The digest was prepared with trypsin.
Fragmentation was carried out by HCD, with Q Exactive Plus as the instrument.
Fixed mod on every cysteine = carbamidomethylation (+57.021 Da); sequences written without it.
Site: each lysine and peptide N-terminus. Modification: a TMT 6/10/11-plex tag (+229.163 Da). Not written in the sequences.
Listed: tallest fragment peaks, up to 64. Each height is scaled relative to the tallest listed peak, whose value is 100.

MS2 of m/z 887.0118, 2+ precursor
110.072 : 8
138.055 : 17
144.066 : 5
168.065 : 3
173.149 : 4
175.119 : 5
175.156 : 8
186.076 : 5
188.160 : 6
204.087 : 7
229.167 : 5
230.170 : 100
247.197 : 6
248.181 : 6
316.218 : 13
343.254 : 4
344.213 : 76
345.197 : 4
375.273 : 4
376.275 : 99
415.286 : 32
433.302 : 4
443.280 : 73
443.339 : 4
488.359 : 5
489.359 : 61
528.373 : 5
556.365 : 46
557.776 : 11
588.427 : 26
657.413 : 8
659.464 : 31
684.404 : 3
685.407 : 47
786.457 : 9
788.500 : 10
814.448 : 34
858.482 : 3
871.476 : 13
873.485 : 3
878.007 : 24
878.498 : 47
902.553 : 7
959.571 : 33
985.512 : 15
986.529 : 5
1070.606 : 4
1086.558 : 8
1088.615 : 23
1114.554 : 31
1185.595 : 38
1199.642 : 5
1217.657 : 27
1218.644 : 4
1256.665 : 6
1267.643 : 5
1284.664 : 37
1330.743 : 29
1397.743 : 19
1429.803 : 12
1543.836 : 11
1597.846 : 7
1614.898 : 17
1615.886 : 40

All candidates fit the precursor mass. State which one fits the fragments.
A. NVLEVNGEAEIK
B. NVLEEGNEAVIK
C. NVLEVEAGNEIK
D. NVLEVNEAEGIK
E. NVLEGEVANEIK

B.

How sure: secure
Annotation:
230.170	tag ion
376.275	y1
344.213	b1
443.280	b2
489.359	y2
685.407	b4
878.498	parent-NH3++
556.365	b3
1185.595	b9
1284.664	b10
814.448	b5
959.571	y7
415.286	a2
659.464	y4
1114.554	b8
1330.743	y10
1217.657	y9
588.427	y3
878.007	parent-H2O++
1088.615	y8
1397.743	b11
985.512	b7
316.218	a1
871.476	b6
1429.803	y11
788.500	y5
786.457	a5
657.413	a4
1086.558	a8
902.553	y6
1256.665	a10
528.373	a3
1199.642	y9-H2O
1267.643	b10-NH3
1070.606	y8-H2O